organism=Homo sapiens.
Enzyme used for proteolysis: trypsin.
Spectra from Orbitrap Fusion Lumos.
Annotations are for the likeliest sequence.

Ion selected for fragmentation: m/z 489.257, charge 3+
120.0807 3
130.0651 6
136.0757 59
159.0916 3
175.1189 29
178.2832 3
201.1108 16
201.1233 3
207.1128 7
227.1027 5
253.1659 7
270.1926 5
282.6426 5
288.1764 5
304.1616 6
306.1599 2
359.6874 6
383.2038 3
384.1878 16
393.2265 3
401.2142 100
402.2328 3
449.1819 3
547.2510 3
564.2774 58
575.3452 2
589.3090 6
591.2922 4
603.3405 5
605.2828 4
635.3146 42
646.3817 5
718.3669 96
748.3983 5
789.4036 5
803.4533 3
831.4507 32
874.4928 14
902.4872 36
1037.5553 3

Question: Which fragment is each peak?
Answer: 120.0807: immonium F | 136.0757: immonium Y | 159.0916: immonium W | 175.1189: y1 | 201.1108: y3++ | 227.1027: int. PE | 253.1659: b2-NH3 | 270.1926: b2 | 282.6426: y4++ | 304.1616: y2 | 359.6874: b5++ | 383.2038: y3-H2O | 384.1878: y3-NH3 | 401.2142: y3 | 449.1819: int. FWD | 547.2510: y4-NH3 | 564.2774: y4 | 575.3452: a4 | 603.3405: b4 | 605.2828: int. RFWD | 635.3146: y5 | 718.3669: b5 | 748.3983: y6 | 803.4533: a6 | 831.4507: b6 | 874.4928: a7 | 902.4872: b7

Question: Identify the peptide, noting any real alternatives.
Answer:
1) IRFWDLAYPER 0.99

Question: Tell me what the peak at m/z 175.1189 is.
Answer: The peak at m/z 175.1189 belongs to y1, i.e. the last residue (R), charge 1+.